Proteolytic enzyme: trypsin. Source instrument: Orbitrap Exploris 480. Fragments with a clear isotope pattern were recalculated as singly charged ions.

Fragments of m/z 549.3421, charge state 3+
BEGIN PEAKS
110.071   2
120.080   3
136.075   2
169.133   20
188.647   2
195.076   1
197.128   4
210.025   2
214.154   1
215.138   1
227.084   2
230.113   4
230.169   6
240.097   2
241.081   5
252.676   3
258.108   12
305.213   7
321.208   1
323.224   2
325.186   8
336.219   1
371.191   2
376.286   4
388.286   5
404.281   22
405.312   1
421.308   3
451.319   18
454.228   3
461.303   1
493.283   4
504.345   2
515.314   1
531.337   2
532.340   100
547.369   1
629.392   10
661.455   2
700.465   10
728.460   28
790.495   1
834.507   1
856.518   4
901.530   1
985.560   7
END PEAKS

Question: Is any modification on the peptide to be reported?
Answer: Yes, list a TMTpro tag on the N-terminus and a TMTpro tag on K9.

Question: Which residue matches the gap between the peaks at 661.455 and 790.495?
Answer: Subtraction gives 129.040, which matches the residue mass of glutamate (E) (129.043).

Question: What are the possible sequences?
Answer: (tmtpro)-VQPVQELPK(tmtpro)
Conf.: near certain, 99%

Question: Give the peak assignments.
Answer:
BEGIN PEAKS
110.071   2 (none)
120.080   3 (none)
136.075   2 (none)
169.133   20 (internal-PV-28)
188.647   2 (none)
195.076   1 (none)
197.128   4 (internal-PV)
210.025   2 (none)
214.154   1 (none)
215.138   1 (none)
227.084   2 (none)
230.113   4 (internal-QE-28)
230.169   6 (none)
240.097   2 (internal-QE-18)
241.081   5 (none)
252.676   3 (none)
258.108   12 (internal-QE)
305.213   7 (whole tag)
321.208   1 (none)
323.224   2 (none)
325.186   8 (internal-QPV)
336.219   1 (none)
371.191   2 (internal-QEL)
376.286   4 (a(1))
388.286   5 (none)
404.281   22 (b(1))
405.312   1 (none)
421.308   3 (none)
451.319   18 (y(1))
454.228   3 (internal-PVQE)
461.303   1 (none)
493.283   4 (none)
504.345   2 (a(2))
515.314   1 (b(2)-17)
531.337   2 (none)
532.340   100 (b(2))
547.369   1 (none)
629.392   10 (b(3))
661.455   2 (y(3))
700.465   10 (a(4))
728.460   28 (b(4))
790.495   1 (y(4))
834.507   1 (none)
856.518   4 (b(5))
901.530   1 (y(5)-17)
985.560   7 (b(6))
END PEAKS

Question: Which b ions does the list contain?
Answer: b1, b2, b3, b4, b5 and b6.